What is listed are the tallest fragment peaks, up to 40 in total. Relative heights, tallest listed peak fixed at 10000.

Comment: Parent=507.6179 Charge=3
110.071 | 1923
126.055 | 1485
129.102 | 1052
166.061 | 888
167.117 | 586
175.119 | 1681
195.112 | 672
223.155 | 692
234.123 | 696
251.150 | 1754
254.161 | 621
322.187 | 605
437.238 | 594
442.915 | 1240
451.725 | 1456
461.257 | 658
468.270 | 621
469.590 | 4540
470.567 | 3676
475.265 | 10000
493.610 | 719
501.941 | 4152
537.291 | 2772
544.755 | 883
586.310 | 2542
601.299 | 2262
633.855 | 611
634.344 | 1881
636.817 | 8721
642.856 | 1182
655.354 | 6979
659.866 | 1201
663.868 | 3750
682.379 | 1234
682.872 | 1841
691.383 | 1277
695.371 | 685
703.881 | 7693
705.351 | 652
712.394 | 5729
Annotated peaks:
475.265 → y11(3+)
703.881 → y11-NH3(2+)
655.354 → y10-NH3(2+)
712.394 → y11(2+)
501.941 → p-NH3(3+)
663.868 → y10(2+)
537.291 → y8(2+)
586.310 → y4
110.071 → immonium H
175.119 → y1
442.915 → y10(3+)
682.379 → int(PPRPPH)
195.112 → b2
468.270 → b8(2+)
254.161 → int(PR)
167.117 → a2
Peptide: PPPRPPHRPQWR
Certainty: likely, 80%
Measured neutral mass: 1519.832 Da

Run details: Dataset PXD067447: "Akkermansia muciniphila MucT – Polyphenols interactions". organism=Akkermansia muciniphila ATCC BAA-835. Experimental condition: strain: MucT (ATCC BAA-835); material: cells; medium: basal medium; treatment: vehicle control; time: 21 h. The proteins had been digested by trypsin. Setup: Orbitrap Exploris 480, HCD.